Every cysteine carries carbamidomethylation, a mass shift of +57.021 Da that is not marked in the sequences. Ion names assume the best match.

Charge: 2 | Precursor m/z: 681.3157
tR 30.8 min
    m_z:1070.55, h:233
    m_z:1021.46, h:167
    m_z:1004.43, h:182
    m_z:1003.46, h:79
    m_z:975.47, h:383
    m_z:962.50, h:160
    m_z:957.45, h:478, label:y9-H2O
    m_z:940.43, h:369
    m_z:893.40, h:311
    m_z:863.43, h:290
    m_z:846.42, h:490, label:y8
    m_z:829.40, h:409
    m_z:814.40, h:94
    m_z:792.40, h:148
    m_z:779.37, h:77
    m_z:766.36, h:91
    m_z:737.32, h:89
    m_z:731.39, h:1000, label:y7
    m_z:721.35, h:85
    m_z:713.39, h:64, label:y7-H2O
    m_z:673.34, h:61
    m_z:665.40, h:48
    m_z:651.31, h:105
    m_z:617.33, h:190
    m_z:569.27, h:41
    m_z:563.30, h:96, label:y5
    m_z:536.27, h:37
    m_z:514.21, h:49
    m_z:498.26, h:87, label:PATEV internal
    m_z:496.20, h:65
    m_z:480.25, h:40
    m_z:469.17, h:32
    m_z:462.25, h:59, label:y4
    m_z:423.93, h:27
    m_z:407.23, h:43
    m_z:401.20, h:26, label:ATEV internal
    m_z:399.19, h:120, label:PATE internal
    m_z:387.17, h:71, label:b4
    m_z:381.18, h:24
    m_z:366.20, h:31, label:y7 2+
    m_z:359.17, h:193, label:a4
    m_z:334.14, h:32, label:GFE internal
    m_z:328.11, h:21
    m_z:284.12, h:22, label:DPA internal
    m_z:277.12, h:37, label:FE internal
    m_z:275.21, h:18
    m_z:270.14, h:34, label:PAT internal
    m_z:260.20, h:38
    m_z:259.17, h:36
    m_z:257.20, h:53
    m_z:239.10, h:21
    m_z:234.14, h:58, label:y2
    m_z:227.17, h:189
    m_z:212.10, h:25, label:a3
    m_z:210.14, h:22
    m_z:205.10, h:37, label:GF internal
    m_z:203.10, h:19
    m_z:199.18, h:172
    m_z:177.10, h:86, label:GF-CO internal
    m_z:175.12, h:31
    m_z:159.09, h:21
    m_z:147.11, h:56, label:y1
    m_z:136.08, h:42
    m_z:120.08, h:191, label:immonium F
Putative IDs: {"(-17.03)-QAGFEDPATEVSK": "almost certain"}
PTMs: cyclisation to pyroglutamate on the N-terminus
Formula: C59H88N14O23
Calculated monoisotopic mass: 1360.6147 Da
Error: +1.6 ppm
Share of listed intensity explained: 42%
Backbone bonds with an ion: 7 of 12
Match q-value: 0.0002
Source protein: Uncharacterized protein (CHLRE_13g581600v5, A8HTX7)
Protein's organism: Chlamydomonas reinhardtii
Neutral mass: 1360.617 Da
Order not fixed by the main ion series: Q1-F4, P7-A8, E10-V11

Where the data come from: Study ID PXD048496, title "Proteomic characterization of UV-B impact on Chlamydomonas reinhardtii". Taxon: Chlamydomonas reinhardtii. Enzyme used for proteolysis: trypsin. Acquisition was done on Q Exactive HF.